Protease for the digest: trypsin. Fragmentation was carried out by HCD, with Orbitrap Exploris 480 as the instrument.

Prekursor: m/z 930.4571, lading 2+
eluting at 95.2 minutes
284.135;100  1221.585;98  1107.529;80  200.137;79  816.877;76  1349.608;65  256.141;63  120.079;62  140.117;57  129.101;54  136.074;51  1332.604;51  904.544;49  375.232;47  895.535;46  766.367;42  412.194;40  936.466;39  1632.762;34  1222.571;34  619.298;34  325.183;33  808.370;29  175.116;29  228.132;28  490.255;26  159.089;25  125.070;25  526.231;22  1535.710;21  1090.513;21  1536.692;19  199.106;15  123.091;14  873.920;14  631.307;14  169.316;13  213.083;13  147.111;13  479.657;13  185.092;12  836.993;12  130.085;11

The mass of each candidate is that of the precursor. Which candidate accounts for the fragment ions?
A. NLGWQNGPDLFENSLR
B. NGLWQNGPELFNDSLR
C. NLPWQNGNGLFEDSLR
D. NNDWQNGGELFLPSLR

C fits best. How many b and y ions does each candidate match? 6 for A, 4 for B, 13 for C and 2 for D.

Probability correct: 0.99
Peak labels: 120.079 -> Imm-F | 159.089 -> Imm-W | 175.116 -> y(1) | 200.137 -> a(2) | 228.132 -> b(2) | 256.141 -> internal PW-CO | 284.135 -> internal PW | 325.183 -> b(3) | 375.232 -> y(3) | 412.194 -> internal PWQ | 490.255 -> y(4) | 526.231 -> internal PWQN | 619.298 -> y(5) | 766.367 -> y(6) | 808.370 -> y(14)-NH3++ | 816.877 -> y(14)++ | 936.466 -> y(8) | 1090.513 -> y(10)-NH3 | 1107.529 -> y(10) | 1221.585 -> y(11) | 1332.604 -> y(12)-NH3 | 1535.710 -> y(13) | 1632.762 -> y(14)